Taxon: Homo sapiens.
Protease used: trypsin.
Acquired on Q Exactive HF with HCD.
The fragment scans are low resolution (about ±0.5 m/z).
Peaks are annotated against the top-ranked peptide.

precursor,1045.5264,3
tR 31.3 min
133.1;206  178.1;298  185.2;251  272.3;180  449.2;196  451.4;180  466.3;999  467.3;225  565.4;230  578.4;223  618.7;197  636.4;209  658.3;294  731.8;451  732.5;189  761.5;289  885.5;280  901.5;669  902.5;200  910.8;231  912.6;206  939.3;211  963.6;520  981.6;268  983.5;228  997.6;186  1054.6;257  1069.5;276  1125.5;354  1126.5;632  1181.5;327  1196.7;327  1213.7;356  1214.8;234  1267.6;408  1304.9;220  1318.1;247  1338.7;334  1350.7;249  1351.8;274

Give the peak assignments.
y4 (466.3), y9 (901.5), y12 (1126.5), y20²⁺ (963.6), y13 (1213.7), y25²⁺ or a12 (1181.5), y13-NH3 (1196.7), y18²⁺ (885.5), y11 (1069.5), b11-H2O (1054.6), a2 or y3²⁺ (185.2), y14 (1350.7), y28²⁺ (1318.1), y5 (565.4), y4+i (467.3), y6 (636.4), y9+i (902.5), y9²⁺ (451.4), y2 (272.3)

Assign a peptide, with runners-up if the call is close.
1. LVC[Carbamidomethyl]QGSEGALGHGVGPHQHSGPAPPAAVPPPR [99%]

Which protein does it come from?
Egl nine homolog 1 (EGLN1, Q9GZT9), residues 56 to 87.